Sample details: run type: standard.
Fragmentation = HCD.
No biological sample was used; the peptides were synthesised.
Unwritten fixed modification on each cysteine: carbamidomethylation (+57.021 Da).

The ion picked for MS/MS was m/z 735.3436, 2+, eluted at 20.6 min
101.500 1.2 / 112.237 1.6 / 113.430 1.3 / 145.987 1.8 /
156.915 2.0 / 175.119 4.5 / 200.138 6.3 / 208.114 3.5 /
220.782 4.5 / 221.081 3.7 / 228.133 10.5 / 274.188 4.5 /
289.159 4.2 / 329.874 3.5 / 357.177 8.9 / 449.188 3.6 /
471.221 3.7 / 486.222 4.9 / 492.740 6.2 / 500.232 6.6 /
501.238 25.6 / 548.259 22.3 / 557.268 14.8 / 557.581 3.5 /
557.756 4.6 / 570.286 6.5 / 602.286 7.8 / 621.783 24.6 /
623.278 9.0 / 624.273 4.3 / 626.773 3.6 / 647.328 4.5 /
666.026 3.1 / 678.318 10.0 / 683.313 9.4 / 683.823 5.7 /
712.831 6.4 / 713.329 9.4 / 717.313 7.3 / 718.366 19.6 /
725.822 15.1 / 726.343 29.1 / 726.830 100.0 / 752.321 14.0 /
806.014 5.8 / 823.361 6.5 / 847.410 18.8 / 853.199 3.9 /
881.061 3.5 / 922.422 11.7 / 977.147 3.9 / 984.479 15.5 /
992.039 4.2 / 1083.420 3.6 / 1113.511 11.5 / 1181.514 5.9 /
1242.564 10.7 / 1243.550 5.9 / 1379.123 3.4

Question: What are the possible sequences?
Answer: NLEEHEAVCVNR (firm, 99%)

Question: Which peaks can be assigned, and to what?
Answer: 175.12 y1, 200.14 a2, 228.13 b2, 289.16 y2, 357.18 b3, 486.22 b4, 492.74 y8²⁺, 548.26 y4, 557.27 y9²⁺, 621.78 y10²⁺, 623.28 b5, 647.33 y5, 678.32 y11²⁺, 718.37 y6, 726.34 precursor-H2O²⁺, 726.83 precursor-NH3²⁺, 752.32 b6, 823.36 b7, 847.41 y7, 922.42 b8, 984.48 y8, 1113.51 y9, 1181.51 b10, 1242.56 y10

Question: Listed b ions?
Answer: b2, b3, b4, b5, b6, b7, b8 and b10.

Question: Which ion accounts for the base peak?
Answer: m/z: 726.830 | Ion: precursor-NH3²⁺ | Description: the whole peptide after loss of ammonia

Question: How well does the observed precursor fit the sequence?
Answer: With a calculated m/z of 735.3437, the error comes to -0.2 ppm.